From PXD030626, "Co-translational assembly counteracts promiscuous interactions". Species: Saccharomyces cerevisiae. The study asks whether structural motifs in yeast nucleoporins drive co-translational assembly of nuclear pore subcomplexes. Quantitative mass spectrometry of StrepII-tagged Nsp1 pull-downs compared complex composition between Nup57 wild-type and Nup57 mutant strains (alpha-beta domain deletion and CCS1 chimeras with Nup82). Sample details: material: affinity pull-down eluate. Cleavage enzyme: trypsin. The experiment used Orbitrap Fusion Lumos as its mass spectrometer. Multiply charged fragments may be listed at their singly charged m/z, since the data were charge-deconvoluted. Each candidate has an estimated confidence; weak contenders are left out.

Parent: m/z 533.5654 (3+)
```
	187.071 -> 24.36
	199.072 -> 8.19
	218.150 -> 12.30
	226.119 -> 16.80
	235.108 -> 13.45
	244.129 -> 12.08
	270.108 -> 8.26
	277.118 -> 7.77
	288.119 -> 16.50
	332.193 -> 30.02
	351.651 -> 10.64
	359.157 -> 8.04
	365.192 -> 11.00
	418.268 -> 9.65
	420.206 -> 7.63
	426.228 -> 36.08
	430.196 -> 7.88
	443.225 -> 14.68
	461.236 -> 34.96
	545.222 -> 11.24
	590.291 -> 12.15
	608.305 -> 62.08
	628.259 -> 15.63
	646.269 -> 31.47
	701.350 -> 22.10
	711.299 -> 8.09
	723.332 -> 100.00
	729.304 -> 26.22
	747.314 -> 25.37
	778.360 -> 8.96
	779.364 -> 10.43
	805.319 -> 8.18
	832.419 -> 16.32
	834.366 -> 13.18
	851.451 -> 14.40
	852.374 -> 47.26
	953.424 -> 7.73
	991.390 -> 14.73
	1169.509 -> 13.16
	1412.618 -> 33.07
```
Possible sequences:
1. GEDKDTTEDFENAK (0.99)
Calculated monoisotopic mass: 1597.6744 Da
Share of listed intensity explained: 71%
Backbone bonds with an ion: 10 of 13
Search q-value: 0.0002
Measured neutral mass: 1597.674 Da
Assignments: y6+ = 723.33; y5+ = 608.31; y7+ = 852.37; y4+ = 461.24; y12+ = 1412.62; b6+ = 646.27; y3+ = 332.19; b7-H2O+ = 729.30; b7+ = 747.31; b2+ = 187.07; b6-H2O+ = 628.26; b9+ = 991.39; y4-H2O+ = 443.23; y7-H2O+ = 834.37; y10+ = 1169.51; y2+ = 218.15; y5-H2O+ = 590.29; internal-DK = 244.13; b5+ = 545.22; internal-DKD = 359.16; b4+ = 430.20; internal-FE = 277.12; y8+ = 953.42